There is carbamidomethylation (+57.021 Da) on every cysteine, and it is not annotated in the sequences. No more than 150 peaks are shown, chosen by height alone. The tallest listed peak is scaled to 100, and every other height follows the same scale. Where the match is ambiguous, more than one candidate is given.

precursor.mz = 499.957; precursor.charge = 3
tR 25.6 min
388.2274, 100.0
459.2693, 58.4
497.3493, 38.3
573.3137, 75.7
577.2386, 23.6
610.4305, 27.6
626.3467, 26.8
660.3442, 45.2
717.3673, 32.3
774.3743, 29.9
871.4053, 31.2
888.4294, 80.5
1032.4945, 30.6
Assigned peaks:
- y3, 388.23
- y10, 888.43
- y5, 573.31
- y4, 459.27
- y6, 660.34
- y7, 717.37
- y10-NH3, 871.41
- b6, 610.43
Proposed sequence: IKVIGVGGGGSNAVNR
Estimated probability: 90%
Next best: none
Monoisotopic mass: 1496.8423 Da

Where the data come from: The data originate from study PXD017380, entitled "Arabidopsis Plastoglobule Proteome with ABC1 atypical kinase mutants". Sampled organism(s): Arabidopsis thaliana. The sample: strain: Col-0; time: 2.5 weeks growth; medium: soil, 16 hour photoperiod. Enzyme: trypsin. Mass spectrometer: Q Exactive.